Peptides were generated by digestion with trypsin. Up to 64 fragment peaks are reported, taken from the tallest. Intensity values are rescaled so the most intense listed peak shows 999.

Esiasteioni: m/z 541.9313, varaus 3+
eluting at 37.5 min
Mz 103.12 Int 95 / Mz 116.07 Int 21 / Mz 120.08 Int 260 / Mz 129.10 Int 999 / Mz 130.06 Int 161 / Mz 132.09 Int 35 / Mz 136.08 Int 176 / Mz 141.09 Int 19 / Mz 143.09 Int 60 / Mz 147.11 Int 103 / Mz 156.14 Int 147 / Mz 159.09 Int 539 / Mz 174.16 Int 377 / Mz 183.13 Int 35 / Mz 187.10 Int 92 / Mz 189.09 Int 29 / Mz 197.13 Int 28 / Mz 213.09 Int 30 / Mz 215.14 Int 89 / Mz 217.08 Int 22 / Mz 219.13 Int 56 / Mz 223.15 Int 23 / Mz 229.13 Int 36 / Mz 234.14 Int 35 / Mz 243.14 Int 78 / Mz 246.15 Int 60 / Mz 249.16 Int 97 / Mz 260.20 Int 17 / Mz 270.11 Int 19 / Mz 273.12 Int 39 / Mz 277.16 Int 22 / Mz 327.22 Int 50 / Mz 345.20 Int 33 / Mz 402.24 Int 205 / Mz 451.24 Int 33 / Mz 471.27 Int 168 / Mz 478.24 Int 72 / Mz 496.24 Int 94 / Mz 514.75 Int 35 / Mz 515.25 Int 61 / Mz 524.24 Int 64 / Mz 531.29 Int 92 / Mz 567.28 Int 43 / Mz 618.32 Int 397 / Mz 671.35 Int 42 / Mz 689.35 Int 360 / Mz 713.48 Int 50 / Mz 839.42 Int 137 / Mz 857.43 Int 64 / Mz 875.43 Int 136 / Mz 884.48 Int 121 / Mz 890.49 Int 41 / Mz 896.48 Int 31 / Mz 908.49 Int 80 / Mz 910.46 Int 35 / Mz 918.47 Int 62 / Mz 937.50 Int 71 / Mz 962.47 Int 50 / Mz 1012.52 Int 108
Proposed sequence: IETGNFSWASEGVAR (confident)
PTMs: none
Formula: C71H106N20O24
Observed mass: 1622.772 Da
Residues whose order the peaks leave open: I1-E2, T3-N5, G12-R15
Fragment annotation: 120.08 = F immonium, 159.09 = W immonium, 215.14 = a2, 229.13 = y2-NH3, 243.14 = b2, 273.12 = internal TGN, 327.22 = y3-H2O, 402.24 = y4, 515.25 = b5, 531.29 = y5, 618.32 = y6, 671.35 = y7-H2O, 689.35 = y7, 857.43 = y8-H2O, 875.43 = y8, 962.47 = y9